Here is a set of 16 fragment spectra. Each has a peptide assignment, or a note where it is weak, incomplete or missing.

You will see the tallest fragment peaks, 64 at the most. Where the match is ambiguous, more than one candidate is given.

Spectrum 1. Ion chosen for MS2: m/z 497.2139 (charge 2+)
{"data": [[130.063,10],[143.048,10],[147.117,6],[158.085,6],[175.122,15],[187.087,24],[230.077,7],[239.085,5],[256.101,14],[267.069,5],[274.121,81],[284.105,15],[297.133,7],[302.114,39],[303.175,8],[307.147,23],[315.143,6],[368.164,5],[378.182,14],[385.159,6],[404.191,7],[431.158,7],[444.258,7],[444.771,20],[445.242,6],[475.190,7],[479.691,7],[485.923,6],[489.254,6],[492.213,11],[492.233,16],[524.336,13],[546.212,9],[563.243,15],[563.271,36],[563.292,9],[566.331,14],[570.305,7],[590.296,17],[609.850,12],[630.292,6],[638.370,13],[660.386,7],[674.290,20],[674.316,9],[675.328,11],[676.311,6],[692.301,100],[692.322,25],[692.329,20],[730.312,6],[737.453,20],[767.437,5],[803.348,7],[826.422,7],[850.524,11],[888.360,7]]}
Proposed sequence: DWEANAC(+57.02)K
How sure: probable
Share of listed intensity explained: 44%; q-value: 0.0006; Protein: Glutamine--fructose-6-phosphate aminotransferase [isomerizing] 1 (GFPT1, Q06210); Residues: 49-56
Fragment assignments: y2 = 307.15, y3 = 378.18, y4 = 492.23, y5 = 563.27, y6 = 692.30, b2 = 302.11, b3 = 431.16, y4-NH3 = 475.19, y6-H2O = 674.29, b2-H2O = 284.11, a2 = 274.12

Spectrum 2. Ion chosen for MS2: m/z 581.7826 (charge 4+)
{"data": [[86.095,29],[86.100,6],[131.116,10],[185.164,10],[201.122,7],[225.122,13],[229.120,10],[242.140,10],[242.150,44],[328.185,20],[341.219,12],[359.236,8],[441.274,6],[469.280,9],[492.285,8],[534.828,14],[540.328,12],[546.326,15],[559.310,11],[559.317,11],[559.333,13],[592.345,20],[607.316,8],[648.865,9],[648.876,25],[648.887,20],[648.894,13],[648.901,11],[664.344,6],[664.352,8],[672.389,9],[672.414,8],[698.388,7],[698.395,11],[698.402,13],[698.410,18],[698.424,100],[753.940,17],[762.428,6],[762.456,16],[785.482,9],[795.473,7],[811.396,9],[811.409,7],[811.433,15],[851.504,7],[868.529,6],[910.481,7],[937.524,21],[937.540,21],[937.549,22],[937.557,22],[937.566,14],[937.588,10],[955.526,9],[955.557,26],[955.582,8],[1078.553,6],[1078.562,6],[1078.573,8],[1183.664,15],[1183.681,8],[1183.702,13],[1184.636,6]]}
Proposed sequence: VEESTQVGGDPFPAVFGDFLGR
How sure: probable
Share of listed intensity explained: 10%; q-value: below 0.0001; Protein: Filamin-C (FLNC, Q14315); Residues: 2207-2228
Fragment assignments: y4 = 492.29, y5 = 607.32, y6 = 664.34, y7 = 811.41, y8 = 910.48, y10 = 1078.57, b2 = 229.12, a2 = 201.12, imm. L/I = 86.10

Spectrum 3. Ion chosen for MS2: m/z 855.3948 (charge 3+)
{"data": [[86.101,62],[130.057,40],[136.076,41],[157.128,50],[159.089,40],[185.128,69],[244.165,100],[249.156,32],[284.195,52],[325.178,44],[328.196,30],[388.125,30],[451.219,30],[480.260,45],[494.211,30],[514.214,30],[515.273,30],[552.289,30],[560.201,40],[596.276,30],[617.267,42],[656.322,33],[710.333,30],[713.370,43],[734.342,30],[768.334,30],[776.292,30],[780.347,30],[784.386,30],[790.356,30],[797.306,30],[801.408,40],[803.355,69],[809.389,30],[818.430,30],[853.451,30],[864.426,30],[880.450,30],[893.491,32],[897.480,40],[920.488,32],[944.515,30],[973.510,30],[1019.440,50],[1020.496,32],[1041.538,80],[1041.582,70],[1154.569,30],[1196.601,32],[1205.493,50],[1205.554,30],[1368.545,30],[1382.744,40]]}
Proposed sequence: AIVVDPLNGWMYWTDWEEDPK
How sure: probable
Share of listed intensity explained: 28%; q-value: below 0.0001; Protein: Prolow-density lipoprotein receptor-related protein 1 (LRP1, Q07954); Residues: 652-672
Fragment assignments: y2 = 244.17, y5 = 617.27, y6 = 803.36, y8 = 1019.44, y9 = 1205.49, y10 = 1368.55, b2 = 185.13, b3 = 284.20, b11 = 1196.60, imm. Y = 136.08, imm. W = 159.09

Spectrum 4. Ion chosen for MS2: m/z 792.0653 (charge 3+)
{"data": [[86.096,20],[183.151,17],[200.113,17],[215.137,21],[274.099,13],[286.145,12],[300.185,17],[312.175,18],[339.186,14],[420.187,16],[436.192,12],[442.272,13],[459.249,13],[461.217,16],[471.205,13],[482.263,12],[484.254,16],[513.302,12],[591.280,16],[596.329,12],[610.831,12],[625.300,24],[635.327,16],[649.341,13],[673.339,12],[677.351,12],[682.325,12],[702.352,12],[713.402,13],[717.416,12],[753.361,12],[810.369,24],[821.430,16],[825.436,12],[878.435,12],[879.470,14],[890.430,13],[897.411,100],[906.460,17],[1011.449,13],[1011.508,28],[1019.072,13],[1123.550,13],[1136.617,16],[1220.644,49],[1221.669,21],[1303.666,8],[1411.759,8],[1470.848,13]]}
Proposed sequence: SVLAAATEYFTPLLSGQFSESR
How sure: probable
Share of listed intensity explained: 36%; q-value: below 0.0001; Protein: Kelch-like protein 11 (KLHL11, Q9NVR0); Residues: 113-134
Fragment assignments: y5 = 625.30, y6 = 753.36, y7 = 810.37, y8 = 897.41, y11 = 1220.64, y11++ = 610.83, b5 = 442.27, b6 = 513.30, b9 = 906.46, y12-H2O = 1303.67, b7-H2O = 596.33, imm. L/I = 86.10

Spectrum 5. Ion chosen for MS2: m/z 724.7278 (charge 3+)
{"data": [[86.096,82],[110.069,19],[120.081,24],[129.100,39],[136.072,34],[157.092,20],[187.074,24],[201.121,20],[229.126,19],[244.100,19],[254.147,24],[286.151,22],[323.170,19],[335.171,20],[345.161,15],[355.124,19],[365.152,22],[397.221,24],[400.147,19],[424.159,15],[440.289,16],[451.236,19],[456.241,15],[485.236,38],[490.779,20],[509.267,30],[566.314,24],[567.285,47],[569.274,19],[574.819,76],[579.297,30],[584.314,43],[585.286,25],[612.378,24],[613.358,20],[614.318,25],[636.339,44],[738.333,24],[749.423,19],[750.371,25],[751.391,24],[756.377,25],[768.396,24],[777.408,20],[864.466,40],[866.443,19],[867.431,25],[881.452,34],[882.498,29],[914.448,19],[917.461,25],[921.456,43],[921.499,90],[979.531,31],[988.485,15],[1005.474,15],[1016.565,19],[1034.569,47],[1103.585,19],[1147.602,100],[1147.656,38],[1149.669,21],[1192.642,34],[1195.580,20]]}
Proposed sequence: QQDIVPSLVASIGDTTSSLLK
How sure: probable
Share of listed intensity explained: 31%; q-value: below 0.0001; Protein: Intermembrane lipid transfer protein VPS13C (VPS13C, Q709C8); Residues: 589-609
Fragment assignments: y8 = 864.47, y9 = 921.50, y10 = 1034.57, y12 = 1192.64, b4 = 485.24, b5 = 584.31, b7 = 768.40, y10-H2O = 1016.57, y10-NH3++ = 509.27, y11-H2O = 1103.59, b3-NH3 = 355.12, b5-NH3 = 567.29, b7-H2O = 750.37, a2 = 229.13, imm. L/I = 86.10

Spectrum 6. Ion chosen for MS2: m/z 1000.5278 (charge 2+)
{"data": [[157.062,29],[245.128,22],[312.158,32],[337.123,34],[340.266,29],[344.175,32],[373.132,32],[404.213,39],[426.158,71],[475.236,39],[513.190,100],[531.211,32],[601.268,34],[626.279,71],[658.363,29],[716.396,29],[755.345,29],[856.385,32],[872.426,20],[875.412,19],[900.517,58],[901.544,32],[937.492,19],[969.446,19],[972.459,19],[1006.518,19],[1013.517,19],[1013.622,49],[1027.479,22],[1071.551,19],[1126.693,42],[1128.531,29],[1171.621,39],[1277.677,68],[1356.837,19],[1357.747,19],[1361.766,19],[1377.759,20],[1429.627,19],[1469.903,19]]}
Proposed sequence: (-17.03)-QSSSASLETLLALLQAEGAK
How sure: probable
Share of listed intensity explained: 37%; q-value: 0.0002; Protein: Vacuolar protein sorting-associated protein 37B (VPS37B, Q9H9H4); Residues: 97-116
Fragment assignments: y4 = 404.21, y7 = 716.40, y9 = 900.52, y11 = 1126.69, b4 = 373.13, b6 = 531.21, b5-H2O = 426.16, b6-H2O = 513.19, b7-H2O = 626.28, b10-H2O = 969.45

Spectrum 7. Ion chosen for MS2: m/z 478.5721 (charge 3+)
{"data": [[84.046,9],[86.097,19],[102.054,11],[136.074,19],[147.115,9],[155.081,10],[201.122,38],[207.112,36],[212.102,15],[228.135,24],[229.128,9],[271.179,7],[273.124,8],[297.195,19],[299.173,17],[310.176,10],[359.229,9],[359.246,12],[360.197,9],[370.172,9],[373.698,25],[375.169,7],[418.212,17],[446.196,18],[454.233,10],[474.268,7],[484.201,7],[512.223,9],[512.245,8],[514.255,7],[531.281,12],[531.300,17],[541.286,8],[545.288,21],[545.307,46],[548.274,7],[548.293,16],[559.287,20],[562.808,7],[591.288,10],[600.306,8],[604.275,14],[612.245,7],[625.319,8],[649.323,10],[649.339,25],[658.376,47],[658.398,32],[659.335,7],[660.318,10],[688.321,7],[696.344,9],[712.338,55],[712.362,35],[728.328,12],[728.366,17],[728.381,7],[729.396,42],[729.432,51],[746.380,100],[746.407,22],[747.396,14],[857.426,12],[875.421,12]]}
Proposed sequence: AYGPGIEPTGNMVK
How sure: secure
Share of listed intensity explained: 35%; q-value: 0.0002; Protein: Filamin-A (FLNA, P21333); Residues: 286-299
Fragment assignments: y1 = 147.12, y5 = 548.29, y6 = 649.34, y7 = 746.38, y7++ = 373.70, y8 = 875.42, y12++ = 600.31, b5 = 446.20, b6 = 559.29, b7 = 688.32, y3-NH3 = 360.20, y7-H2O = 728.38, y8-H2O = 857.43, b6-H2O = 541.29, a2 = 207.11, int. GPG = 212.10, int. PTGN = 370.17, imm. E-H2O = 84.05, imm. L/I = 86.10, imm. E = 102.05, imm. Y = 136.07

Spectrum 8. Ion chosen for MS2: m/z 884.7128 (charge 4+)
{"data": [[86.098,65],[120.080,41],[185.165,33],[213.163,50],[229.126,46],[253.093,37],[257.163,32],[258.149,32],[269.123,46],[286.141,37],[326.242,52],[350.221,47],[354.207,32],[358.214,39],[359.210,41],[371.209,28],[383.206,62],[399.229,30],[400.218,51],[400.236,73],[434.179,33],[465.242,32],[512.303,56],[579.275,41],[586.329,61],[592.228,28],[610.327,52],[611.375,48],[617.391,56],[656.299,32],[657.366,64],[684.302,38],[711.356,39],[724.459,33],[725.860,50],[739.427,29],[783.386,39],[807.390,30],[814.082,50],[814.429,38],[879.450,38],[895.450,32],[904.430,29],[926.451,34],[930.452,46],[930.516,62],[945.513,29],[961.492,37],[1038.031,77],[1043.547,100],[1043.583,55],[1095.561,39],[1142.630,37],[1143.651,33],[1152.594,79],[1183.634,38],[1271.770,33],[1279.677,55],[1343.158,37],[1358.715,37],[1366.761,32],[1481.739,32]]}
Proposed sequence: VLIIDAVQPGNILDSFTVC(+57.02)NSHVLC(+57.02)IASVPGAR
How sure: probable
Share of listed intensity explained: 34%; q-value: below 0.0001; Protein: C-Jun-amino-terminal kinase-interacting protein 4 (SPAG9, O60271); Residues: 770-802
Fragment assignments: y4 = 400.24, y6 = 586.33, y7 = 657.37, y10 = 1043.58, y11 = 1142.63, y12 = 1279.68, y19++ = 1038.03, y25+++ = 895.45, b2 = 213.16, b3 = 326.24, b7 = 724.46, y2-NH3 = 229.13, y4-NH3 = 383.21, a2 = 185.17, int. PGN = 269.12, int. DAV = 286.14, imm. L/I = 86.10, imm. F = 120.08

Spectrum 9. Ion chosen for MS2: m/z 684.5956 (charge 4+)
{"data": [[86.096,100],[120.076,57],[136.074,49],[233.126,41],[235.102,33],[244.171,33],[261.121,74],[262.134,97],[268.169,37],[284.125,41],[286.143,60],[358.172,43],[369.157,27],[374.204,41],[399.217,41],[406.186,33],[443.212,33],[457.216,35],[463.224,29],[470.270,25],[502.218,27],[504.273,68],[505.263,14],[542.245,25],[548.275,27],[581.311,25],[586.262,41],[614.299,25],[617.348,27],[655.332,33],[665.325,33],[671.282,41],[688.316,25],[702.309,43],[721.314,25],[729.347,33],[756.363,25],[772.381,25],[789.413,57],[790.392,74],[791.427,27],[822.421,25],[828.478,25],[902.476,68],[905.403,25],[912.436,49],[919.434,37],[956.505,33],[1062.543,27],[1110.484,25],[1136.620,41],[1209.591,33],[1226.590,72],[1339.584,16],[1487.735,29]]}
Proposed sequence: IPVTDEEQTNVPYIYAIGDILEDK
How sure: probable
Share of listed intensity explained: 29%; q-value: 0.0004; Protein: Thioredoxin reductase 1, cytoplasmic (TXNRD1, Q16881); Residues: 466-489
Fragment assignments: y4 = 504.27, y5 = 617.35, y7 = 789.41, y8 = 902.48, b6 = 655.33, b8 = 912.44, b11 = 1226.59, y7-NH3 = 772.38, y9-NH3 = 956.51, b10-NH3 = 1110.48, int. PVTDE = 542.25, imm. L/I = 86.10, imm. Y = 136.07

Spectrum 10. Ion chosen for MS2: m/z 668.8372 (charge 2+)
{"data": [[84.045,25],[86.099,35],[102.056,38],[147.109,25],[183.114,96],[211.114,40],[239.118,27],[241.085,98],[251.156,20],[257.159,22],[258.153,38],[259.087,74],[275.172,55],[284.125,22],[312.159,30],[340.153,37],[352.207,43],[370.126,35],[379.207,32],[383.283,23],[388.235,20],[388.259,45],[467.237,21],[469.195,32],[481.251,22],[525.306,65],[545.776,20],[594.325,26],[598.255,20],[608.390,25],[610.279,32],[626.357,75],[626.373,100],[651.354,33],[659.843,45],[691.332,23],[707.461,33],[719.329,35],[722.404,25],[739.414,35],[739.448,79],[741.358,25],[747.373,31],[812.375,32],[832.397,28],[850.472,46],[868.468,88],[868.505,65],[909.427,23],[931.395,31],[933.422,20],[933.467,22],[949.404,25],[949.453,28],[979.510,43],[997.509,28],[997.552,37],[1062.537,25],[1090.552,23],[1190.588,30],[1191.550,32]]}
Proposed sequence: (-17.03)-QVEEELTHLQK
How sure: secure
Share of listed intensity explained: 41%; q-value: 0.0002; Protein: Isoform 2 of Tropomyosin alpha-4 chain (TPM4, P67936-2); Residues: 38-48
Fragment assignments: y2 = 275.17, y3 = 388.26, y4 = 525.31, y5 = 626.36, y6 = 739.45, y7 = 868.51, y8 = 997.55, b3 = 340.15, b4 = 469.20, b7 = 812.38, b9 = 1062.54, b10 = 1190.59, y7-H2O = 850.47, y8-H2O = 979.51, a1 = 84.05, a2 = 183.11, a3 = 312.16, prec-H2O++ = 659.84, imm. L/I = 86.10, imm. E = 102.06

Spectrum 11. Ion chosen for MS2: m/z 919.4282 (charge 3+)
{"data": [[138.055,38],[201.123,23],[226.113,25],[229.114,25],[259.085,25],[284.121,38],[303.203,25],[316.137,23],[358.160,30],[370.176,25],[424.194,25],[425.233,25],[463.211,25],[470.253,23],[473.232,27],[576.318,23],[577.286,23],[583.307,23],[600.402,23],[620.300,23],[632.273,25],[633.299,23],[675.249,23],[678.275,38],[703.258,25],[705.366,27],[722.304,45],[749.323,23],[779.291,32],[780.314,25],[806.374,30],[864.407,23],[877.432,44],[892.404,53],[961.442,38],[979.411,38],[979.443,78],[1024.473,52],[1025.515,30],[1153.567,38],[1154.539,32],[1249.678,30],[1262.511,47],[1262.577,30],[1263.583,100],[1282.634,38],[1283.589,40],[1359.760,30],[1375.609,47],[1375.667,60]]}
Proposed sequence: (-17.03)-QLC(+57.02)AEHGISPEGIVEEFATEGTDRK
How sure: probable
Share of listed intensity explained: 26%; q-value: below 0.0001
Fragment assignments: y5 = 576.32, y6 = 705.37, y10 = 1153.57, y10++ = 577.29, b6 = 722.30, b8 = 892.40, b9 = 979.44, b12 = 1262.58, b13 = 1375.67, y11-NH3++ = 633.30, b9-H2O = 961.44

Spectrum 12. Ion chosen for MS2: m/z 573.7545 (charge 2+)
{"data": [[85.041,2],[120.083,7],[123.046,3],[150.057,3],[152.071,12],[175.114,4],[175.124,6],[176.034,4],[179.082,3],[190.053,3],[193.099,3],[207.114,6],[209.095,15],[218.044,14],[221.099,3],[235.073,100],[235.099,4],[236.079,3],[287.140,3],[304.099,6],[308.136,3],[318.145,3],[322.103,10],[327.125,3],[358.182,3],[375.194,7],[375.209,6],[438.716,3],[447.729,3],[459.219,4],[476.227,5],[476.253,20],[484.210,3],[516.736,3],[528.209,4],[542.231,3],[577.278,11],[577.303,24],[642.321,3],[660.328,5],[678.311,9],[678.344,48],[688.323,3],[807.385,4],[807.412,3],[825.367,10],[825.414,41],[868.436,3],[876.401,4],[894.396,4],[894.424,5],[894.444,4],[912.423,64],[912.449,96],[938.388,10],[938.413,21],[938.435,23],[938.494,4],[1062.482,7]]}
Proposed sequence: SM(+15.99)SDLAESYK
How sure: uncertain
Fragment assignments: y7 = 825.41, y8 = 912.42, b2 = 235.07, b3 = 322.10, y7-H2O = 807.39, y8-H2O = 894.42, b3-H2O = 304.10

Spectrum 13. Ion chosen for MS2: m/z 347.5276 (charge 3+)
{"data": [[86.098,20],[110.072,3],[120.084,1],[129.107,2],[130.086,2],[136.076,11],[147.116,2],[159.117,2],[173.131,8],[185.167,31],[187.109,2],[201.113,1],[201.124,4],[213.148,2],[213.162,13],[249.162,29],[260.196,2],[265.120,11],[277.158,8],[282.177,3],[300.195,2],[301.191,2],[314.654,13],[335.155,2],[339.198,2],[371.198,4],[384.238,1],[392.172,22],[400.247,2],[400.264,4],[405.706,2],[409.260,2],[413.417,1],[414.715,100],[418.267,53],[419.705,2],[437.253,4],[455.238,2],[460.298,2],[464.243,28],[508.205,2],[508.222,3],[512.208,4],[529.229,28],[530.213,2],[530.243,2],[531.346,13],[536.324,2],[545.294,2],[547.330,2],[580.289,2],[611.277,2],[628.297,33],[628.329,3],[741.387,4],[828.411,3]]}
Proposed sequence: LVSIVHGC(+57.02)R
How sure: secure
Share of listed intensity explained: 68%; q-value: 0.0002; Protein: Extended synaptotagmin-1 (ESYT1, Q9BSJ8); Residues: 988-996
Fragment assignments: y2 = 335.16, y3 = 392.17, y4 = 529.23, y4++ = 265.12, y5 = 628.30, y5++ = 314.65, y6 = 741.39, y6++ = 371.20, y7 = 828.41, y7++ = 414.72, y8++ = 464.24, b2 = 213.16, b3 = 300.20, y4-NH3 = 512.21, y5-NH3 = 611.28, y7-H2O++ = 405.71, y8-H2O++ = 455.24, b3-H2O = 282.18, a2 = 185.17, int. SI-CO = 173.13, int. VS = 187.11, int. SI = 201.12, int. SIVH = 437.25, imm. L/I = 86.10, imm. H = 110.07

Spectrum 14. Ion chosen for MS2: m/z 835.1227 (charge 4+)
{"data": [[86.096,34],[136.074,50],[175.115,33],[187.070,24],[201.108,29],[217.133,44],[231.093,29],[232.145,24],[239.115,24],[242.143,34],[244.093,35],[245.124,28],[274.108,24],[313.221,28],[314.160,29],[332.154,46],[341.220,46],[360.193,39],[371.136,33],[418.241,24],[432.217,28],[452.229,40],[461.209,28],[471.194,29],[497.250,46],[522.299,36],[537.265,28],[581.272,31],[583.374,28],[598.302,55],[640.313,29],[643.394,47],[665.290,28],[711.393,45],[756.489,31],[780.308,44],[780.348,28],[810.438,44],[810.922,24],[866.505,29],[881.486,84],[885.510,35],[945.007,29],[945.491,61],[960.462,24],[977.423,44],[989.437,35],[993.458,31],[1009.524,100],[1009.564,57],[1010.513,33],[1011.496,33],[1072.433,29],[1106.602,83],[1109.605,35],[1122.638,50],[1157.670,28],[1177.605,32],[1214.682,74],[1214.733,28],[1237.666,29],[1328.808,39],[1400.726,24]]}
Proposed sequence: YEPFSFADDIGSNNC(+57.02)GYYDLQAVLTHQGR
How sure: probable
Share of listed intensity explained: 26%; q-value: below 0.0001; Protein: Ubiquitin carboxyl-terminal hydrolase 14 (USP14, P54578); Residues: 401-429
Fragment assignments: y3 = 360.19, y4 = 497.25, y5 = 598.30, y6 = 711.39, y8 = 881.49, y9 = 1009.56, y10 = 1122.64, y11 = 1237.67, y12 = 1400.73, y14++ = 810.92, b9 = 1072.43, y5-NH3 = 581.27, int. PFSFAD = 665.29, imm. L/I = 86.10, imm. Y = 136.07

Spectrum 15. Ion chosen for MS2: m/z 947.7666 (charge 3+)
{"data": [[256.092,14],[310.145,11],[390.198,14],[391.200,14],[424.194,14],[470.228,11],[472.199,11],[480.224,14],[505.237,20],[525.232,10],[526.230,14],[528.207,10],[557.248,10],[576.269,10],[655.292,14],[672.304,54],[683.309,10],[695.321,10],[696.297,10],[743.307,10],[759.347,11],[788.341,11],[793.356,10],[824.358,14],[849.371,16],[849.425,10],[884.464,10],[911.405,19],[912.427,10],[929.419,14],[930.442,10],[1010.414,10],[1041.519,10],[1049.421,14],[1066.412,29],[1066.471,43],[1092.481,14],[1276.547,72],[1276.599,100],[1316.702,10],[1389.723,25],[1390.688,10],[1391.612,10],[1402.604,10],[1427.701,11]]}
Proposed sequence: (-17.03)-QLGENFSGIYC(+57.02)SLLPLGC(+57.02)WSADSQR
How sure: probable
Share of listed intensity explained: 41%; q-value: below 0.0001; Protein: Acylamino-acid-releasing enzyme (APEH, P13798); Residues: 351-375
Fragment assignments: y4 = 505.24, y5 = 576.27, y7 = 849.37, y9 = 1066.41, y11 = 1276.60, y12++ = 695.32, b5 = 525.23, b6 = 672.30, b9 = 929.42, b10 = 1092.48, y9-NH3 = 1049.42, b9-H2O = 911.41, b9-NH3 = 912.43

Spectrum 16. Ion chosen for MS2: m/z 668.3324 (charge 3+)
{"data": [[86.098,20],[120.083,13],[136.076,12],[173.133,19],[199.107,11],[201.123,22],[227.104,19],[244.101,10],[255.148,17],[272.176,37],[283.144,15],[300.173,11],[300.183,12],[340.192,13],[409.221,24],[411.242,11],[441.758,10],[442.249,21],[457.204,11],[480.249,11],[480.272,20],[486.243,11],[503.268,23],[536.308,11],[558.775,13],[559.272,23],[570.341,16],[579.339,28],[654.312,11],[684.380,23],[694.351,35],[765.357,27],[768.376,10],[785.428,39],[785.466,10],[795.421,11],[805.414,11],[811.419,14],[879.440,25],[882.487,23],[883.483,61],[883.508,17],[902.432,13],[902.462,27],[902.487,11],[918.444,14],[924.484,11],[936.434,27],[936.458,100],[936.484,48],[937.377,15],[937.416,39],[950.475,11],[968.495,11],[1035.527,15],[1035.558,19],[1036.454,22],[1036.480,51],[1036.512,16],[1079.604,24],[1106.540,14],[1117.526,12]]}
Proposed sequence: SLLDGEGPQAVGGQDVAFSR
How sure: probable
Share of listed intensity explained: 24%; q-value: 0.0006; Protein: SH3 and PX domain-containing protein 2B (SH3PXD2B, A1X283); Residues: 679-698
Fragment assignments: y3 = 409.22, y4 = 480.25, y6 = 694.35, y8 = 879.44, y9 = 936.46, y10 = 1035.53, y11 = 1106.54, b2 = 201.12, y9-H2O = 918.44, b7-H2O = 654.31, b10-H2O = 950.48, imm. L/I = 86.10, imm. F = 120.08

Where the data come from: The sample was taken from Homo sapiens. Deep one-shot shotgun proteome profiling of an adult human dermal fibroblast cell line using a two-meter monolithic silica C18 capillary column without prefractionation. Triplicate measurements were merged to build a customised protein database for a project on iPS cells. Protease: trypsin. The mass spectrometer was TripleTOF 5600.